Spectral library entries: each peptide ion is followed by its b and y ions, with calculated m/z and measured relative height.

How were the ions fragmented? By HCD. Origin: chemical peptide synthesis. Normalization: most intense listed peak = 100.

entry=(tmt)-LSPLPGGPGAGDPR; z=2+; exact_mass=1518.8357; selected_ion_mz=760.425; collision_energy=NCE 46
#m/z | Abund % | assignment
175.119 | 58 | y1
272.172 | 100 | y2
343.254 | 18 | b1
430.286 | 18 | b2
527.339 | 2 | b3
640.423 | 4 | b4

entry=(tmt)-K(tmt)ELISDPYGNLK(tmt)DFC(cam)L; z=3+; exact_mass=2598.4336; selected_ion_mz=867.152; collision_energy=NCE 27
#m/z | Abund % | assignment
292.133 | 3 | y2
358.739 | 3 | b2^2
415.281 | 6 | b3^2
471.823 | 10 | b4^2
515.339 | 3 | b5^2
572.853 | 100 | b6^2
621.379 | 3 | b7^2
702.911 | 6 | b8^2
728.379 | 6 | y10^2
788.443 | 3 | b10^2
911.486 | 3 | y5
1144.698 | 6 | b6
1195.634 | 3 | y8
1455.750 | 10 | y10

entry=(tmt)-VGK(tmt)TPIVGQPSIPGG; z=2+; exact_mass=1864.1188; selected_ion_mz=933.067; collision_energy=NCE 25
#m/z | Abund % | assignment
230.114 | 20 | y3
329.239 | 2 | b1
343.198 | 2 | y4
527.282 | 8 | y6
577.389 | 4 | b7^2
605.900 | 1 | b8^2
669.929 | 26 | b9^2
718.456 | 1 | b10^2
761.971 | 31 | b11^2
818.514 | 100 | b12^2
844.566 | 2 | b4
895.551 | 2 | b14^2
1054.703 | 2 | b6
1153.771 | 4 | b7
1210.792 | 1 | b8
1338.851 | 10 | b9
1522.936 | 1 | b11
1636.020 | 5 | b12

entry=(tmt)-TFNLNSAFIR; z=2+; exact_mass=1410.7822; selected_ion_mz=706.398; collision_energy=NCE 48
#m/z | Abund % | assignment
175.119 | 100 | y1
288.203 | 12 | y2
331.218 | 43 | b1
435.271 | 7 | y3
478.286 | 26 | b2
506.309 | 8 | y4
592.329 | 66 | b3
593.341 | 18 | y5
705.413 | 24 | b4
707.383 | 4 | y6
819.456 | 17 | b5
820.468 | 8 | y7
906.488 | 14 | b6
934.510 | 4 | y8
977.525 | 4 | b7
1081.579 | 3 | y9

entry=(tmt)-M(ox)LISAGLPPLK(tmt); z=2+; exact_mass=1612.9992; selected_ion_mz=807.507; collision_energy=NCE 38
#m/z | Abund % | assignment
376.276 | 19 | y1
377.206 | 10 | b1
427.289 | 1 | y6^2
489.360 | 3 | y2
490.290 | 8 | b2
586.413 | 15 | y3
603.374 | 6 | b3
683.465 | 100 | y4
690.406 | 3 | b4
761.443 | 3 | b5
796.549 | 3 | y5
818.464 | 8 | b6
853.571 | 7 | y6
924.608 | 5 | y7
931.548 | 7 | b7
1011.640 | 8 | y8
1124.724 | 3 | y9
1237.808 | 1 | y10